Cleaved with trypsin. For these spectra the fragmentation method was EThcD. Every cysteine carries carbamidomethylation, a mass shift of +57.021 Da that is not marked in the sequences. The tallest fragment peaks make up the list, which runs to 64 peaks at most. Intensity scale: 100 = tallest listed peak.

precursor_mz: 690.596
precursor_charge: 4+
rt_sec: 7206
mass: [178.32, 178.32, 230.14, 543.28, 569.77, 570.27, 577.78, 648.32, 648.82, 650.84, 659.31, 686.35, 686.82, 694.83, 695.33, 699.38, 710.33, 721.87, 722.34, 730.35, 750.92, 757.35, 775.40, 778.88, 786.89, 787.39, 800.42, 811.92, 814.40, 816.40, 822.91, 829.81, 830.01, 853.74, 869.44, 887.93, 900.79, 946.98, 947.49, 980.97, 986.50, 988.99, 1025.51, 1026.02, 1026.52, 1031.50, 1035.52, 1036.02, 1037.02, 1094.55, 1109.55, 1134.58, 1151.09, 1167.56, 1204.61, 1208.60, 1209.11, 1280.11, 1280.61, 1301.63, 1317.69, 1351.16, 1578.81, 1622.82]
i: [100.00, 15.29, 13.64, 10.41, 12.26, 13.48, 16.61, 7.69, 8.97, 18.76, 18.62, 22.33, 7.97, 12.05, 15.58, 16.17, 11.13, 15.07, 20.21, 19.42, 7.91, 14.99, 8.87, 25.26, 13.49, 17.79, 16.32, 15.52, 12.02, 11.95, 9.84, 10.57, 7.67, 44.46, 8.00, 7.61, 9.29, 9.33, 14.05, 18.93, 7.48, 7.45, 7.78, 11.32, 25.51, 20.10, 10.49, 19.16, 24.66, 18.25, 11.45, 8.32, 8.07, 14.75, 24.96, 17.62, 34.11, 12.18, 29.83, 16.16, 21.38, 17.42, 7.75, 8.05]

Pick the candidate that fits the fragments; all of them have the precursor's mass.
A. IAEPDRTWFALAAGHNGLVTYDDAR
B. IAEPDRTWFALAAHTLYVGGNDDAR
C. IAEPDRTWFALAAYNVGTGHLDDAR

C, namely IAEPDRTWFALAAYNVGTGHLDDAR. b, y, c and z ions with a match: 28 for A, 28 for B and 36 for C.

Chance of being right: 99%
Peak identities:
577.78: y11^2+
659.31: y12^2+
694.83: y13^2+
730.35: y14^2+
786.89: y15^2+
230.14: z2
710.33: z6
569.77: z11^2+
686.82: z13^2+
722.34: z14^2+
778.88: z15^2+
814.40: z16^2+
887.93: z17^2+
980.97: z18^2+
1031.50: z19^2+
1109.55: z20^2+
1280.11: z23^2+
853.74: z23^3+
650.84: b11^2+
686.35: b12^2+
721.87: b13^2+
988.99: b18^2+
543.28: c5
699.38: c6
800.42: c7
986.50: c8
1204.61: c10
1317.69: c11
1622.82: c14
811.92: c14^2+
946.98: c17^2+
1026.02: c19^2+
1094.55: c20^2+
1151.09: c21^2+
1208.60: c22^2+
1301.63: c24^2+
570.27: z11^2+ isotope
695.33: y13^2+ isotope
787.39: y15^2+ isotope
947.49: c17^2+ isotope
1026.52: c19^2+ isotope
1209.11: c22^2+ isotope
1280.61: z23^2+ isotope